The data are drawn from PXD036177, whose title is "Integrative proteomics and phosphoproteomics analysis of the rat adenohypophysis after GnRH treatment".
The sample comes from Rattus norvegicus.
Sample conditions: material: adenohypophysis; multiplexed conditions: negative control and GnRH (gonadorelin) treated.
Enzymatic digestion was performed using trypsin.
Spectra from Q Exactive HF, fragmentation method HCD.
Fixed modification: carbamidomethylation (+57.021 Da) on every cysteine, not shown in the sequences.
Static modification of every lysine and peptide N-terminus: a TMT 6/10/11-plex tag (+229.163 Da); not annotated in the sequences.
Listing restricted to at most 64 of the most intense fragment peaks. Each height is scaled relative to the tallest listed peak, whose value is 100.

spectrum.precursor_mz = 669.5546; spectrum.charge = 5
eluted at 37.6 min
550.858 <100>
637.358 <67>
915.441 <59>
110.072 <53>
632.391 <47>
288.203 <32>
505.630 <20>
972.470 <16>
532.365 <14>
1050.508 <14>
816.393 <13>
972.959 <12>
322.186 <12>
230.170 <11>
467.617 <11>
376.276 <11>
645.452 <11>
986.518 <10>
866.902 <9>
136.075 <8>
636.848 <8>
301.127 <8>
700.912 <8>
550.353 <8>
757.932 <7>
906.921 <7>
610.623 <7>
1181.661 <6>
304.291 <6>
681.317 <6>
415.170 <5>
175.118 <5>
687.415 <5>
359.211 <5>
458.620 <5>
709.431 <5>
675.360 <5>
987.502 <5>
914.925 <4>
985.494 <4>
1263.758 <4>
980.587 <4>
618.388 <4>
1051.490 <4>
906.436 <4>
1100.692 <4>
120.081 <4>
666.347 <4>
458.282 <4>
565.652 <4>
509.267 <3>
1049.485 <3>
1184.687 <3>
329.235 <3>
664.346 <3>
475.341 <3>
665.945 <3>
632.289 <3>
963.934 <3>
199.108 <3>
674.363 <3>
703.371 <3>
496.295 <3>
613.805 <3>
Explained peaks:
y1	175.118
y2	322.186
y5	681.317
y11++	816.393
y12++	866.902
y13++	915.441
y13+++	610.623
y14++	972.470
b6	1100.692
b6++	550.858
b7	1263.758
b7++	632.391
b8++	700.912
b8+++	467.617
b9++	757.932
b9+++	505.630
y13-H2O++	906.436
y13-NH3++	906.921
y14-NH3++	963.934
precursor-H2O^5	665.945
PT internal	199.108
YH internal	301.127
YHN internal	415.170
imm. H	110.072
imm. F	120.081
imm. Y	136.075
intact tag	230.170
First choice: KLTALDYHNPTGFNCKDETEFR
P(correct): 90%
Modifications: only the fixed ones
Monoisotopic mass: 3342.7275 Da
Error: +2.7 ppm
Cleavages seen: 9 of 21
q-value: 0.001
Observed mass: 3342.737 Da
Residues whose order the peaks leave open: K1-D6, G12-D17, E18-E20